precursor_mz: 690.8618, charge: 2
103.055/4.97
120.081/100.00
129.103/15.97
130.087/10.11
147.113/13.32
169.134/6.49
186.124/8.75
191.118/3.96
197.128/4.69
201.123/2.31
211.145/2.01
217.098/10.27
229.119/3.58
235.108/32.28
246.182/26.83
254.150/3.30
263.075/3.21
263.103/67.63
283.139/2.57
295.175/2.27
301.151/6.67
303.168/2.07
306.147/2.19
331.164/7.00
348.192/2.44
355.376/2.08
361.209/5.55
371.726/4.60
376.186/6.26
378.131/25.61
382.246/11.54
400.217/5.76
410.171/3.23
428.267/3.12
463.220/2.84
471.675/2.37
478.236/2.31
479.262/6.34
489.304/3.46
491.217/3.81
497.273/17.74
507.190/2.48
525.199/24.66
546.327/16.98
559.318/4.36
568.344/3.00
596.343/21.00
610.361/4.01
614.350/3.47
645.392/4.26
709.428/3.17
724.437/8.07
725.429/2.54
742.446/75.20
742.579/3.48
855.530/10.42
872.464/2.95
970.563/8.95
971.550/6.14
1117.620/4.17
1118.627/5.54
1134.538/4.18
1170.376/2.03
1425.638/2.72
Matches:
1) FDFDLPVGKDVK with an M+1 precursor, probability 0.99
Modifications: none | Molecular formula: C65H98N14O19 | Calculated monoisotopic mass: 1378.7133 Da | Matched intensity: 87% | Bond coverage: 10 of 11 | Neutral mass: 1379.709 Da (M+1 peak)
Fragment assignments: 120.081 = imm. F, 742.446 = y7, 263.103 = b2, 235.108 = a2, 246.182 = y2, 378.131 = internal DFD, 525.199 = b4, 596.343 = internal PVGKDV, 497.273 = internal PVGKD, 546.327 = y5, 129.103 = y1-H2O, 147.113 = y1, 382.246 = internal PVGK, 855.530 = y8, 130.087 = y1-NH3, 970.563 = y9, 186.124 = internal GK, 724.437 = y7-H2O, 301.151 = internal GKD, 169.134 = internal PV-CO, 376.186 = internal FDL, 400.217 = internal VGKD, 361.209 = y3, 1118.627 = y10 isotope, 197.128 = internal PV, 371.726 = y7++, 559.318 = y10++, 645.392 = y6, 1134.538 = b10, 1117.620 = y10, 491.217 = internal DFDL, 229.119 = internal DL, 489.304 = y4, 254.150 = internal PVG, 410.171 = b3, 428.267 = y8++, 507.190 = b4-H2O, 201.123 = internal DL-CO, 211.145 = internal LP

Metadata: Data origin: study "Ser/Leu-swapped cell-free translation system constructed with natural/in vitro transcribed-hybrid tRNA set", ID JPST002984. The sample: organism: none (cell-free translation system, Escherichia coli components); material: cell-free translation products (peptides). Protease for the digest: trypsin. Spectra from Q Exactive, fragmentation method HCD.